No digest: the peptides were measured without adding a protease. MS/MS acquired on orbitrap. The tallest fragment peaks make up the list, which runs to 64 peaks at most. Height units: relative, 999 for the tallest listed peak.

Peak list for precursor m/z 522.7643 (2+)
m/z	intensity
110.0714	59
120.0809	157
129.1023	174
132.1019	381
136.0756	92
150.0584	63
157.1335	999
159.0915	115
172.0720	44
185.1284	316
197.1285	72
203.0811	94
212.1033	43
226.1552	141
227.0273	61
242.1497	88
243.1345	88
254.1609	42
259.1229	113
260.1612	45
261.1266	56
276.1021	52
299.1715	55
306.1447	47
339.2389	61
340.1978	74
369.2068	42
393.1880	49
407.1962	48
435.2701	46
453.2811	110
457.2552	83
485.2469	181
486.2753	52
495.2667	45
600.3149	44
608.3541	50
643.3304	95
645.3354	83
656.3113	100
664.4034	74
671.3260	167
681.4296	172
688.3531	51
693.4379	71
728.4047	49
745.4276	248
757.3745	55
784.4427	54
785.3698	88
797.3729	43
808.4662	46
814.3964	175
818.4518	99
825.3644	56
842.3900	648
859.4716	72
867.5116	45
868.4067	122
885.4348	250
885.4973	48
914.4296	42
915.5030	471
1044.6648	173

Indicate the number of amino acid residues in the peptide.
Its length is 10 residues.

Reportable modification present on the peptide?
No, there is none to report.

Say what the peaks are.
132.10: y1 +L, 260.16: y3 +GA, 254.16: b2 +RP, 485.25: b5 +SGS, 671.33: b6 +W, 785.37: b7 +N, 393.19: b7^2, 842.39: b8 +G, 185.13: y2-H2O, 242.15: y3-H2O, 825.36: b8-NH3, 457.26: a5, 643.33: a6, 757.37: a7, 814.40: a8, 159.09: imm W

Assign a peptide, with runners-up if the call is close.
RPSGSWNGAL
Probability correct: 0.99

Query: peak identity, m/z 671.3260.
At m/z 671.3260: b6, corresponding to the first 6 residues (RPSGSW), charge 1+.

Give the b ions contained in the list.
b2, b5, b6, b7 and b8.

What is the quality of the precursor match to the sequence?
With a calculated m/z of 522.7647, the error comes to -0.8 ppm.